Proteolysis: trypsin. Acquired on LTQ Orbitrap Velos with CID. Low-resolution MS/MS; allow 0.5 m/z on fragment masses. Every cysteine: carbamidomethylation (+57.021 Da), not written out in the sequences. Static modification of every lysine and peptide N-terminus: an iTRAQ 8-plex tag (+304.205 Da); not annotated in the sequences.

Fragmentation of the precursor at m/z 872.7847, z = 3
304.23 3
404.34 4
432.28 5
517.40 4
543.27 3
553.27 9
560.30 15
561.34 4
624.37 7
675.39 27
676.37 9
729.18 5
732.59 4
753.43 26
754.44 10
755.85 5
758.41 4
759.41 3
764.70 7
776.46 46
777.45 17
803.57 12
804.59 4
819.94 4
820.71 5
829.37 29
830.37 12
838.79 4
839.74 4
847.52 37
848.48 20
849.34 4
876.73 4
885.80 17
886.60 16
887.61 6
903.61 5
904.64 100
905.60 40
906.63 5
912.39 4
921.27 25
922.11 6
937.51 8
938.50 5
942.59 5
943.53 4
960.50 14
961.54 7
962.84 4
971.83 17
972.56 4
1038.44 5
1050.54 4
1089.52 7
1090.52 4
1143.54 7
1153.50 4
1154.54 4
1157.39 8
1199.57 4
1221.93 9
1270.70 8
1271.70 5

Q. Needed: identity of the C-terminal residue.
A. Arginine, symbol R.

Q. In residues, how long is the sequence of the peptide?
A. Peptide length = 22 residues.

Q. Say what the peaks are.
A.
* 304.23 = y2+
* 432.28 = y3+
* 560.30 = y4+
* 675.39 = y5+
* 776.46 = y6+
* 847.52 = y7+
* 960.50 = y8+
* 1089.52 = y9+
* 1050.54 = y20++
* 404.34 = b1+
* 517.40 = b2+
* 732.59 = b4+
* 803.57 = b5+
* 904.64 = b6+
* 885.80 = b15++
* 921.27 = b16++
* 971.83 = b17++
* 1157.39 = b20++
* 1221.93 = b21++
* 758.41 = y6-H2O+
* 942.59 = y8-H2O+
* 829.37 = y7-H2O+ or b14++
* 561.34 = y4+ M+1
* 676.37 = y5+ M+1
* 777.45 = y6+ M+1
* 804.59 = b5+ M+1
* 848.48 = y7+ M+1
* 905.60 = b6+ M+1
* 961.54 = y8+ M+1
* 1090.52 = y9+ M+1

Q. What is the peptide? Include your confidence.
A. VLSQATPPTAGEAELATDQQER
Estimated probability: 0.99
Not ruled out: none found

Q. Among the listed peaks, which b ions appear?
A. b1, b2, b4, b5, b6, b15, b16, b17, b20 and b21.

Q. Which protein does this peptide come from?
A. Hsp70-binding protein 1 (Hspbp1, Q6IMX7, Rattus norvegicus), residues 97 to 118.

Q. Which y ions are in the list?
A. y2, y3, y4, y5, y6, y7, y8, y9 and y20.